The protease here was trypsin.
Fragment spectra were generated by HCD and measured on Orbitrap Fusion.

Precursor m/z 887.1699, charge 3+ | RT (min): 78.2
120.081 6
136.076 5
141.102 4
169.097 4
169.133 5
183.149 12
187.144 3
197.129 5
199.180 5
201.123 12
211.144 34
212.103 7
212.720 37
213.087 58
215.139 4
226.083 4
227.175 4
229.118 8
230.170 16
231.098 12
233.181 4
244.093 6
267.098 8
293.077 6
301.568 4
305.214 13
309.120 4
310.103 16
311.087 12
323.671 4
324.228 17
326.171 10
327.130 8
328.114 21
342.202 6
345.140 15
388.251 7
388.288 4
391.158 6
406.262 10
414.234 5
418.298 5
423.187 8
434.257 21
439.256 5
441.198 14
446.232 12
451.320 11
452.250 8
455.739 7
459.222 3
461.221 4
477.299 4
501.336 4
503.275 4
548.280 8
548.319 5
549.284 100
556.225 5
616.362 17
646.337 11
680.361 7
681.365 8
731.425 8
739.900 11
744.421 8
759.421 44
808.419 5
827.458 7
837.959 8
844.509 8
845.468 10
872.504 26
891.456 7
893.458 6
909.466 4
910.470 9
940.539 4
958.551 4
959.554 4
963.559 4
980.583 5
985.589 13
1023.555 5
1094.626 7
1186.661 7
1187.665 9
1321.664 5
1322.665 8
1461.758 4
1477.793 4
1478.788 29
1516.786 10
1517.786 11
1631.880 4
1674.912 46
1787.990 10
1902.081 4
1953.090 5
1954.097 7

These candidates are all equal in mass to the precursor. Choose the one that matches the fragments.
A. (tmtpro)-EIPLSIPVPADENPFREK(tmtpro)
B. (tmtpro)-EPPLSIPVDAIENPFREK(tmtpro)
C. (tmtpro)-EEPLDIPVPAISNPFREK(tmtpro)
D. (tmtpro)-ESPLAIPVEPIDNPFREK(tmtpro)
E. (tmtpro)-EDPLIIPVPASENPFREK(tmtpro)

Best fit: E
Per candidate, the matched b and y ions number 5 for A, 4 for B, 4 for C, 5 for D and 14 for E.

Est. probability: 99%
Peak labels:
120.081	imm(F)
305.214	whole tag
324.228	int PLI
326.171	int DPL
406.262	a1
434.257	b1
439.256	int DPLI
451.320	y1
452.250	int PVPAS
549.284	b2
646.337	b3
731.425	a4
739.900	y10++
759.421	b4
837.959	y12++
844.509	a5
872.504	b5
963.559	y5-NH3
980.583	y5
985.589	b6
1094.626	y6
1461.758	y10-NH3
1478.788	y10
1674.912	y12
1787.990	y13